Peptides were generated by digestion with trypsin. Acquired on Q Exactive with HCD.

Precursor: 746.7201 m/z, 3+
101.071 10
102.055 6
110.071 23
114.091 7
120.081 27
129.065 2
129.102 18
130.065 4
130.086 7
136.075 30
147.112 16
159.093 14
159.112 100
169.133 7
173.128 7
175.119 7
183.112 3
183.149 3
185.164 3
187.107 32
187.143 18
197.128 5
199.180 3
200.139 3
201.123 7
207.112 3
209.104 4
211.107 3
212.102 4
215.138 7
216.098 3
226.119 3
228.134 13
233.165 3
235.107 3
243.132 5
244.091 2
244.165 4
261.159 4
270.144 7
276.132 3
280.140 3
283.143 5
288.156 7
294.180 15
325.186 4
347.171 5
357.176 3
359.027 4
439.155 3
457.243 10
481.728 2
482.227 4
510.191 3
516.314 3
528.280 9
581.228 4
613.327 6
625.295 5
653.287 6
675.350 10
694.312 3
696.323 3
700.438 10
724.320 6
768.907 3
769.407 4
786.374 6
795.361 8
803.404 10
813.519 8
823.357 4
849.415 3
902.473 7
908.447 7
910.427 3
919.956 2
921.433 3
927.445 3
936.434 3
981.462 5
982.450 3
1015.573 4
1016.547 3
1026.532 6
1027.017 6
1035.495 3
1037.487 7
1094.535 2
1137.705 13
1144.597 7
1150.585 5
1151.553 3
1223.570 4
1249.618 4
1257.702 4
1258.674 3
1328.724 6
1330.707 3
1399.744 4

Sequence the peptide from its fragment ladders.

Precursor m/z = 746.7201, charge = 3+, neutral mass = 2237.138 Da.

Beginning at water plus a proton (19.018), read the y ions from the C-terminus:
y1 147.112: +128.094 = K
y2 294.180: +147.068 = F
y3 457.243: +163.063 = Y
y4 528.280: +71.037 = A
y5 675.350: +147.070 = F
y6 803.404: +128.054 = Q
y7 902.473: +99.069 = V
y8 1015.573: +113.100 = L/I
y9 1144.597: +129.024 = E
y11 1328.724: +184.127 = maybe A + L/I; order not shown
y12 1399.744: +71.020 = A
Delta mass, final y ion to intact peptide (MH+): 838.40 = an unread stretch

Series: b; read from: N-terminus; start: a proton (1.007):
b2 187.107: +186.100 = maybe S + V; order not shown
b3 288.156: +101.049 = T
b? 910.427: +622.271 = an unread stretch
b? 981.462: +71.035 = A
b? 1094.535: +113.073 = L/I
b? 1223.570: +129.035 = E

Joining the ladders at b 288.156 and y 1399.744: 551.25 = an unread stretch

Combined: <gap 186.100>T<gap 551.25>AALELVQFAYFK. These steps give only the mass of each gap. Read L as L or I.

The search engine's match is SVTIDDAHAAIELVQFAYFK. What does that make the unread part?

186.100: SV, 186.100 by calculation
551.25: IDDAH, 551.234 by calculation
Whole peptide: calculated 2237.137 Da, measured 2237.138.

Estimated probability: 99%
Matched peaks:
- 147.112: y1
- 294.180: y2
- 457.243: y3
- 528.280: y4
- 675.350: y5
- 803.404: y6
- 902.473: y7
- 1015.573: y8
- 1144.597: y9
- 1257.702: y10
- 1328.724: y11
- 1399.744: y12
- 768.907: y13(2+)
- 1026.532: y18(2+)
- 187.107: b2
- 288.156: b3
- 910.427: b9
- 981.462: b10
- 1094.535: b11
- 1223.570: b12
- 129.102: y1-H2O
- 130.086: y1-NH3
- 786.374: y6-NH3
- 270.144: b3-H2O
- 482.227: b10-H2O(2+)
- 159.112: a2
- 173.128: int. VT-CO
- 183.112: int. VT-H2O
- 187.143: int. TI-CO
- 197.128: int. TI-H2O
- 200.139: int. VQ-CO
- 201.123: int. VT
- 207.112: int. AY-CO
- 209.104: int. AH
- 215.138: int. TI
- 228.134: int. VQ
- 235.107: int. AY
- 243.132: int. IE
- 276.132: int. QF
- 280.140: int. AHA
- 347.171: int. QFA
- 439.155: int. DDAH
- 101.071: Q immonium
- 102.055: E immonium
- 110.071: H immonium
- 120.081: F immonium
- 136.075: Y immonium
- 769.407: y13(2+) isotope